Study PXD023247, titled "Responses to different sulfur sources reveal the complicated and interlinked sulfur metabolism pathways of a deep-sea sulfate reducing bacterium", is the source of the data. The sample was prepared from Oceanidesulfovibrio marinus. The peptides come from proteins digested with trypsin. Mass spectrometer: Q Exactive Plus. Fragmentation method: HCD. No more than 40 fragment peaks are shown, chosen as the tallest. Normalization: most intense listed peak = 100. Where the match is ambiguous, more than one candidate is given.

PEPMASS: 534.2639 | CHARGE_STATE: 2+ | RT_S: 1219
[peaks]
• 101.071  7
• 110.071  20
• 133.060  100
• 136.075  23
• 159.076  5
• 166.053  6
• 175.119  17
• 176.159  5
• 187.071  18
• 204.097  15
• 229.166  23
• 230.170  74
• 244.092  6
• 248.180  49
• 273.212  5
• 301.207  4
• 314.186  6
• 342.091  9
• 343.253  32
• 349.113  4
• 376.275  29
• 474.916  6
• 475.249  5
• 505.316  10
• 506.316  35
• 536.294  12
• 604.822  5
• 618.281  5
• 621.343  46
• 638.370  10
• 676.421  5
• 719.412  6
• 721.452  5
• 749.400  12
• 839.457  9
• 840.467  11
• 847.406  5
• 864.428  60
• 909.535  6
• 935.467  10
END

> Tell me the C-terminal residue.
Asparagine (N).

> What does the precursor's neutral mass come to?
First m/z − 1.00728, then × 2: 1066.513 Da.

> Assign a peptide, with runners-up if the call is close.
(+229.16)-LYDQDAN, probability 99%

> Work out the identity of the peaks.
{"y1": 133.060, "y2": 204.097, "b1": 343.253, "b2": 506.316, "b3": 621.343, "b4": 749.400, "b5": 864.428, "b6": 935.467, "y2-17": 187.071, "b5-17": 847.406, "DQ internal": 244.092, "imm. Q": 101.071, "imm. Y": 136.075, "whole tag": 230.170}

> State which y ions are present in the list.
y1 and y2.

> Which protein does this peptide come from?
Outer membrane homotrimeric porin (DQK91_00960, A0A6P1ZL49), residues 172 to 178.